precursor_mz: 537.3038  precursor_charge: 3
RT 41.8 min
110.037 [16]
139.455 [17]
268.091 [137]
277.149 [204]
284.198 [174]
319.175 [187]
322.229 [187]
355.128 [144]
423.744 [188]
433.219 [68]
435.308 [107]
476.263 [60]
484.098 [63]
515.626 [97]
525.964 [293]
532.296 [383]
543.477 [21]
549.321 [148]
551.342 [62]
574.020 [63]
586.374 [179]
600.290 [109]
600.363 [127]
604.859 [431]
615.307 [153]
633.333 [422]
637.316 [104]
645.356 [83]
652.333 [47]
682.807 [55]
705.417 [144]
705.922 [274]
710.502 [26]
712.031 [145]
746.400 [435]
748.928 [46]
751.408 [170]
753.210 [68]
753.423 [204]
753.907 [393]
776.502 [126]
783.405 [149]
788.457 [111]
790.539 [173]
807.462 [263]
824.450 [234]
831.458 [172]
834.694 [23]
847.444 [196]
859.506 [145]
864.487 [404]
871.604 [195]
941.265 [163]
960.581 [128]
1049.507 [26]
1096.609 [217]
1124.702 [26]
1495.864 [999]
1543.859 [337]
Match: NSSIIHVILTGGVGSR (90%)
Monoisotopic mass: 1608.8948 Da
Error: -3.2 ppm
Bond coverage: 7 of 15
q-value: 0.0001
Protein: Mannose-1-phosphate guanylyltransferase (GDP) (Fjoh_0355, A5FN33)
Protein positions: 4-19
Species: Flavobacterium johnsoniae
Observed mass: 1608.890 Da
Matched peaks: 319.18 = y3, 633.33 = y7, 859.51 = y9, 604.86 = y12(2+), 1495.86 = y15, 652.33 = b6, 751.41 = b7, 864.49 = b8, 423.74 = b8-H2O(2+)

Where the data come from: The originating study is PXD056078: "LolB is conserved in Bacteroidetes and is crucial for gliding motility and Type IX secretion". The sample is from Flavobacterium johnsoniae. Proteins were subjected to digestion with trypsin. Recorded on timsTOF Pro.